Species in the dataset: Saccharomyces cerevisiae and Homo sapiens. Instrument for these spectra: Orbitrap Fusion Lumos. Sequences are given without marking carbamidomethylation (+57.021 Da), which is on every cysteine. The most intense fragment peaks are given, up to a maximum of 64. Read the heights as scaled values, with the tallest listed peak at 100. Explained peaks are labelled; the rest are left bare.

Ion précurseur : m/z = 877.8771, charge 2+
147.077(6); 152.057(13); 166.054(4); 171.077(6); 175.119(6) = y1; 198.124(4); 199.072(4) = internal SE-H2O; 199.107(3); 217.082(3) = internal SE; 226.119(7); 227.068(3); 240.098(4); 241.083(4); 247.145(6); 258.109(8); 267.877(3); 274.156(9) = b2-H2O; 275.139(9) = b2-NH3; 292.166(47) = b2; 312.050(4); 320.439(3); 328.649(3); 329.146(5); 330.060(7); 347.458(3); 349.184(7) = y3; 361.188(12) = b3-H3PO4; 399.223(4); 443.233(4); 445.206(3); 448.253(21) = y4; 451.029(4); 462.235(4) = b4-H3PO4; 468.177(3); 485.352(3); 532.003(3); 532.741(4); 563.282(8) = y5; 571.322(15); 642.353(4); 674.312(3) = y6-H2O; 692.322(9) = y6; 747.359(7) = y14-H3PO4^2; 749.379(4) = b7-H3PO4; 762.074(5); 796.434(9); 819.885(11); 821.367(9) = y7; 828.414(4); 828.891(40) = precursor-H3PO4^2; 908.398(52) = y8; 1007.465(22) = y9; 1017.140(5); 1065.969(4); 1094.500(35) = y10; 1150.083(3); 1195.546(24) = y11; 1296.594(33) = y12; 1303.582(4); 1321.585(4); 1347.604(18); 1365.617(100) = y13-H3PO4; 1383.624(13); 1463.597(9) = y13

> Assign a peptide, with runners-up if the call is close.
YKS(ph)TTSVSEEDVSSR
Probability correct: 99%
Next best: n/a

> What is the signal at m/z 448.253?
m/z 448.253, ion y4, the last 4 residues (VSSR), charge 1+.